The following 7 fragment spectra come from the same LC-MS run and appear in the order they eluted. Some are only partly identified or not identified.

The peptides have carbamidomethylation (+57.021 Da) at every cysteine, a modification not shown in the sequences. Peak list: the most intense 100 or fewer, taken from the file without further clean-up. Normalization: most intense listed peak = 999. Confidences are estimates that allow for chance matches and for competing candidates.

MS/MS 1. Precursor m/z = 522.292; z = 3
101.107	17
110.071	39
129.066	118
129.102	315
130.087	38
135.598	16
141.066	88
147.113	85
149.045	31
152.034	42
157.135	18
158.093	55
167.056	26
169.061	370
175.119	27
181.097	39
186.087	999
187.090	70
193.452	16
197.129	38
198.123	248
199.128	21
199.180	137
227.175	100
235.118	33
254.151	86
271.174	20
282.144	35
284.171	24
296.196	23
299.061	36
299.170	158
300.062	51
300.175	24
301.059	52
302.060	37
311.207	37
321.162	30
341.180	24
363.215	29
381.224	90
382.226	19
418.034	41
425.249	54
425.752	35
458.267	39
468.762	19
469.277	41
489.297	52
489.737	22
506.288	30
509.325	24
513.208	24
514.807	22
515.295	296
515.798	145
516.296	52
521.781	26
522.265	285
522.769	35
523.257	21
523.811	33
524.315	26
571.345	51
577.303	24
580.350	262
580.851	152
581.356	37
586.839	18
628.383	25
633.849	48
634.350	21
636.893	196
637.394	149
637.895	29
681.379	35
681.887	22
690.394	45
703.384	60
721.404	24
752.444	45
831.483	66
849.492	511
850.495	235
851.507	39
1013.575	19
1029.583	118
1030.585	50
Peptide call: unidentified

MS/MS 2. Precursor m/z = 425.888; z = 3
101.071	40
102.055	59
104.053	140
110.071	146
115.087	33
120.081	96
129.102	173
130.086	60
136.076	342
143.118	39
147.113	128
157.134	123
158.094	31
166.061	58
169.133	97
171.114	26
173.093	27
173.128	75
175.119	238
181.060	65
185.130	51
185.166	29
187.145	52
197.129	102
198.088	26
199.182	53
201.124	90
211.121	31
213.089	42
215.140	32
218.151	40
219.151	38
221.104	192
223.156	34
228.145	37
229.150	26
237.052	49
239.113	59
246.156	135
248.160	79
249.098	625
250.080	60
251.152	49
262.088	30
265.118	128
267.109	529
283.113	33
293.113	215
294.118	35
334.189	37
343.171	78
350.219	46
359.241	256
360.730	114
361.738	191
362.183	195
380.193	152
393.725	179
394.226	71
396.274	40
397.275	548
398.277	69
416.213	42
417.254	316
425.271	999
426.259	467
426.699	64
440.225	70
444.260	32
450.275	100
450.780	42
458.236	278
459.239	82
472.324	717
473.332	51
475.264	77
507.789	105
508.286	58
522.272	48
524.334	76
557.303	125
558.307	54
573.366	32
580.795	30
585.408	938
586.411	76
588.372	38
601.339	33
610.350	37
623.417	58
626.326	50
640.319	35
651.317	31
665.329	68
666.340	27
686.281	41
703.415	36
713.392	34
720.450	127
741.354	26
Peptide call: none found

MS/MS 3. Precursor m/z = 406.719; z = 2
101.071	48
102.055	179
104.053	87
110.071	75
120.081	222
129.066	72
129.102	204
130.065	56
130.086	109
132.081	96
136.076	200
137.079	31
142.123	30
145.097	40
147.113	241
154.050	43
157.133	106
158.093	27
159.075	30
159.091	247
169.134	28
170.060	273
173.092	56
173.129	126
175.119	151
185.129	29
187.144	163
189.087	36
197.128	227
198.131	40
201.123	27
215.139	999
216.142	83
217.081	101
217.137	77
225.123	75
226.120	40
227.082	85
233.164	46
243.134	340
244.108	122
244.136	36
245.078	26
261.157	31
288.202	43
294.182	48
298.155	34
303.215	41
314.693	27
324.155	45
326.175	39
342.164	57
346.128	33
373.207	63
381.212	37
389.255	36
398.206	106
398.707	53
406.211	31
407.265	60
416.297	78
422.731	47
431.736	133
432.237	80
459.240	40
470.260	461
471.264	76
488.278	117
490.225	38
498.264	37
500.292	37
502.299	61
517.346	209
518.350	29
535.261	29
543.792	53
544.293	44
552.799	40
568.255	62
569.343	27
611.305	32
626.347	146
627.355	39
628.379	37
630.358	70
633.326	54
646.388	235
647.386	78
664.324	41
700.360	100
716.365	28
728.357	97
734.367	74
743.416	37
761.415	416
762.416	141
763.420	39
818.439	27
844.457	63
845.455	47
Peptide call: WGVPPEK - 70%
Explained peaks: 102.06 = immonium E; 129.10 = y1-H2O; 130.09 = y1-NH3; 147.11 = y1; 159.09 = immonium W; 244.11 = b2; 373.21 = y3; 398.21 = precursor-NH3²⁺; 398.71 = precursor-NH3²⁺+i; 470.26 = y4; 471.26 = y4+i; 626.35 = y6; 627.36 = y6+i
Apparently also in the isolation window: IEITDETLRK, charge 3, m/z 406.56; its peaks: 243.13 = b2; 303.22 = y2; 416.30 = y3; 517.35 = y4; 646.39 = y5; 761.42 = y6

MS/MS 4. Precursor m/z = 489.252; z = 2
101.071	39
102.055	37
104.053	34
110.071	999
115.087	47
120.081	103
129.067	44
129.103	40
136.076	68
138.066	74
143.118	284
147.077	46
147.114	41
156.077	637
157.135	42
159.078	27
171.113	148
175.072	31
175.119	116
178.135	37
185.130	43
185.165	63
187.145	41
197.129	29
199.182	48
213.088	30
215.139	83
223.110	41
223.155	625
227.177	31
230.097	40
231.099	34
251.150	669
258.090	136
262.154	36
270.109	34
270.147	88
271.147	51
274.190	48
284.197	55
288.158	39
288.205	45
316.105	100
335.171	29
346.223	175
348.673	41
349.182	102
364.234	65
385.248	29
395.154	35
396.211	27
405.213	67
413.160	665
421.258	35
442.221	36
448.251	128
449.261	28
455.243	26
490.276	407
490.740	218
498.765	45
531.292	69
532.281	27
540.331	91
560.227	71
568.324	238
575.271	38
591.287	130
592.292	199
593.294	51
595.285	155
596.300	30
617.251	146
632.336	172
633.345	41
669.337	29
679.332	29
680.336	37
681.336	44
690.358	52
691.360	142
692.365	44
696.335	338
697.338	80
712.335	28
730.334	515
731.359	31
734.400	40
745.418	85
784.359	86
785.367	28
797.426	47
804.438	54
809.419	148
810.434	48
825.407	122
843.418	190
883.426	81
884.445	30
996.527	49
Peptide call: unknown

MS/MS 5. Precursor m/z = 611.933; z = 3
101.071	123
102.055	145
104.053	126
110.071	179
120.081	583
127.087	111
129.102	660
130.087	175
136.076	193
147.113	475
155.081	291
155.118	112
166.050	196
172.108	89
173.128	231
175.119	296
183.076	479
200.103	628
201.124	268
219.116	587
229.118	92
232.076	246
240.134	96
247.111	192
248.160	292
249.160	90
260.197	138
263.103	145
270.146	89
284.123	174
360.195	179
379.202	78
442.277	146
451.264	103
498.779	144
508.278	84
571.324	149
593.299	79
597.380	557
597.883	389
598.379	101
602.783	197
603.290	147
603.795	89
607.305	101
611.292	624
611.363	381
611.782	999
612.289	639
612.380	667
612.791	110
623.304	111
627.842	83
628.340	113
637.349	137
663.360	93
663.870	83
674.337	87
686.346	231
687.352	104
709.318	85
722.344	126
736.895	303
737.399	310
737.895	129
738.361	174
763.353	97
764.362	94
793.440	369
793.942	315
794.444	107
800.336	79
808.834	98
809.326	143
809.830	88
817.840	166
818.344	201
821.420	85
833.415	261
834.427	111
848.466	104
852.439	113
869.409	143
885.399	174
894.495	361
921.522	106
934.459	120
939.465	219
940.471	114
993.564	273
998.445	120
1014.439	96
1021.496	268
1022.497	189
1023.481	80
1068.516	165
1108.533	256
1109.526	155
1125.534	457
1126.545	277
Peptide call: unassigned

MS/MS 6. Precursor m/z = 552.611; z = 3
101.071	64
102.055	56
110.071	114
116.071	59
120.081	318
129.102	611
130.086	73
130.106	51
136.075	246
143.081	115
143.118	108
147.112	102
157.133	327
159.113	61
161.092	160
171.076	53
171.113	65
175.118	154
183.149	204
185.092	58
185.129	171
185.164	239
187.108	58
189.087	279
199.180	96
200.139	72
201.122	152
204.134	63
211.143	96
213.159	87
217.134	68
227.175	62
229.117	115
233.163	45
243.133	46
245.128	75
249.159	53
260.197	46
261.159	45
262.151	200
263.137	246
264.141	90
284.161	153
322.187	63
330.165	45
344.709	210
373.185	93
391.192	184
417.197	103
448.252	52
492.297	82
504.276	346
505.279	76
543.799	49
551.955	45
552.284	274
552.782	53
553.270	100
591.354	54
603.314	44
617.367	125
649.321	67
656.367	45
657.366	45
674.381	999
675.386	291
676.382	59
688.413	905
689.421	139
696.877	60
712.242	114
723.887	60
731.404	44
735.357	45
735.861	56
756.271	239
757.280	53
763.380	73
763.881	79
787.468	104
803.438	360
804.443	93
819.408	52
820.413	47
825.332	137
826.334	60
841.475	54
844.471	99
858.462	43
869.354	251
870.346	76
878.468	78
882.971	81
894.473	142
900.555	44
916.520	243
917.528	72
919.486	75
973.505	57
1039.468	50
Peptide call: no reliable match

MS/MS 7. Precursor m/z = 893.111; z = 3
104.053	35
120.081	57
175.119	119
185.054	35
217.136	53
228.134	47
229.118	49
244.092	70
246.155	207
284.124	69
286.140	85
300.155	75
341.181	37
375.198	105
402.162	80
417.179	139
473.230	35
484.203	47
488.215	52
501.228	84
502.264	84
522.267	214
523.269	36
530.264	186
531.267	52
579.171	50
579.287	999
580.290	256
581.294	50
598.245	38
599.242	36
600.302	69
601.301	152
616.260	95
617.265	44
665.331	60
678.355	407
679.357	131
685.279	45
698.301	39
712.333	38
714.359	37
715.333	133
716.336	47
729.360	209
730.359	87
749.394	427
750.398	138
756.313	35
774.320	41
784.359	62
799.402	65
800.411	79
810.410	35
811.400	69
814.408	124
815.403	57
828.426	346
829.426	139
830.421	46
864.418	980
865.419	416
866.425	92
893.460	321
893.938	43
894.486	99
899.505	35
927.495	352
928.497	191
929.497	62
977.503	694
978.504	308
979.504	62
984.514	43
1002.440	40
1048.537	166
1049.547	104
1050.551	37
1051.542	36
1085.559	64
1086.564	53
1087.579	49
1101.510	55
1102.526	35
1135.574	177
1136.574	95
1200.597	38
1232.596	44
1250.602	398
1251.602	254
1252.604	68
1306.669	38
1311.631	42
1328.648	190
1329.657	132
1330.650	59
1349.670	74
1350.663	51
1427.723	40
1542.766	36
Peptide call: LGDMIAQVVGTNEVDSAIDAVGFEAR - 98%
Matched intensity: 81%; Backbone bonds with an ion: 22 of 25; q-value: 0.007
Explained peaks: 104.05 = immonium M; 120.08 = immonium F; 175.12 = y1; 228.13 = int. QV; 229.12 = int. EV; 244.09 = int. NE; 246.16 = y2; 286.14 = b3; 300.16 = int. AID; 375.20 = y3; 402.16 = int. GTNE; 417.18 = b4; 522.27 = y4; 523.27 = y4+i; 530.26 = b5; 531.27 = b5+i; 579.29 = y5; 580.29 = y5+i; 581.29 = y5+2i; 601.30 = b6; 678.36 = y6; 679.36 = y6+i; 712.33 = b7-NH3; 729.36 = b7; 730.36 = b7+i; 749.39 = y7; 750.40 = y7+i; 810.41 = b8-H2O; 811.40 = b8-NH3; 828.43 = b8; 829.43 = b8+i; 864.42 = y8; 865.42 = y8+i; 866.43 = y8+2i; 899.51 = a9; 927.50 = b9; 928.50 = b9+i; 929.50 = b9+2i; 977.50 = y9; 978.50 = y9+i; 979.50 = y9+2i; 984.51 = b10; 1048.54 = y10; 1049.55 = y10+i; 1050.55 = y10+2i; 1085.56 = b11; 1086.56 = b11+i; 1135.57 = y11; 1136.57 = y11+i; 1232.60 = y12-H2O; 1250.60 = y12; 1251.60 = y12+i; 1252.60 = y12+2i; 1311.63 = b13-NH3; 1328.65 = b13; 1329.66 = b13+i; 1330.65 = b13+2i; 1349.67 = y13; 1350.66 = y13+i; 1427.72 = b14

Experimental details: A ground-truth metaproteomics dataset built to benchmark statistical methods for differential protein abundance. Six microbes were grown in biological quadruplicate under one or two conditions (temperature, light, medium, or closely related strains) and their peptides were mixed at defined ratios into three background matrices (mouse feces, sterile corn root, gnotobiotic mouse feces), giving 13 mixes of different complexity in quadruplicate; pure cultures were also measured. Enzyme used for proteolysis: trypsin. The instrument was Orbitrap Exploris 480, and the fragmentation method was HCD.